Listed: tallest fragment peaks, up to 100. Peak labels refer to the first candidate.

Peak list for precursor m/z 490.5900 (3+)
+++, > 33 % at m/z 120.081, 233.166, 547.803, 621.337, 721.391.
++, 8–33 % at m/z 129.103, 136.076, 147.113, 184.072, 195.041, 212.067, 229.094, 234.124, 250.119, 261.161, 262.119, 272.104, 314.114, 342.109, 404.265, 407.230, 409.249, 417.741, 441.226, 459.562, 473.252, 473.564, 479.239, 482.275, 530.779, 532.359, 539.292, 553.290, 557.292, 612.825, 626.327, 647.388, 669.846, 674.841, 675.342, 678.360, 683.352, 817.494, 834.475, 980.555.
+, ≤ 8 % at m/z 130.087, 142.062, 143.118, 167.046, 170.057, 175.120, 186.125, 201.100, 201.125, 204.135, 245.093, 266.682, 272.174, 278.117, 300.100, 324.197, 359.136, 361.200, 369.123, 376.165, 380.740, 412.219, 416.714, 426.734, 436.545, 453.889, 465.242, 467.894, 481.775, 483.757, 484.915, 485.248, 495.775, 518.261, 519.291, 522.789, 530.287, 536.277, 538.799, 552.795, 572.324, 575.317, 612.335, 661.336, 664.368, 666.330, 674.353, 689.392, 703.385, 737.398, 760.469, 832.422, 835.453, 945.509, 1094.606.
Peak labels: no assignments
Suggested sequence: unidentified

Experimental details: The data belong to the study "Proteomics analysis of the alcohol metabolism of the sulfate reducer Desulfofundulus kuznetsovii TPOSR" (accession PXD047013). Sample: Desulfofundulus sp. TPOSR. The sample: strain: TPOSR (DSM 110707); genome: GCF_011393055.1; material: cells; treatment: lactate (20 mM) as electron donor; time: mid-exponential phase. Enzyme: trypsin. Spectra were recorded on Orbitrap Exploris 480 using HCD fragmentation.